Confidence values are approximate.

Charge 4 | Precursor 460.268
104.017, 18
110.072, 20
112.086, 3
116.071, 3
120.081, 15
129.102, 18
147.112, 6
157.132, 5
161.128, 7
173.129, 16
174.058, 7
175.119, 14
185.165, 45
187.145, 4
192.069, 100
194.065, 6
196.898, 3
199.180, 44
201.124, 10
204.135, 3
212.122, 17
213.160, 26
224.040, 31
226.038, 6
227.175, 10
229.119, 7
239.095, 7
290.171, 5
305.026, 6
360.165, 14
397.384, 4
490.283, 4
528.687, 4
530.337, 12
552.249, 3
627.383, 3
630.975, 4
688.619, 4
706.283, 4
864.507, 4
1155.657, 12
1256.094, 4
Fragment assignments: [(175.119, "y1"), (530.337, "y5"), (1155.657, "y11"), (213.160, "b2"), (185.165, "a2"), (112.086, "Imm-R-NH3")]
Peptide call: VLILDEPTRGVDVGAKR
Certainty: 0.90
Close rivals: nothing close
Modifications: none
Calculated mass: 1837.0421 Da
Intensity explained: 21%
Protein match: Ribose import ATP-binding protein RbsA (rbsA, P36947)
Taxon: Bacillus subtilis
Measured neutral mass: 1837.043 Da

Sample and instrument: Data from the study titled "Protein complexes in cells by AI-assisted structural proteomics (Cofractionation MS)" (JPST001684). Origin (species): Bacillus subtilis subsp. subtilis str. 168. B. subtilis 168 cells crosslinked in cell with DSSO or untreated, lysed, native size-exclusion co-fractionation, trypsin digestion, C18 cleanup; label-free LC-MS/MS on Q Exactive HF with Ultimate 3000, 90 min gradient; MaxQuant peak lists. Conditions of this sample: strain: 168. The proteins were cleaved with trypsin.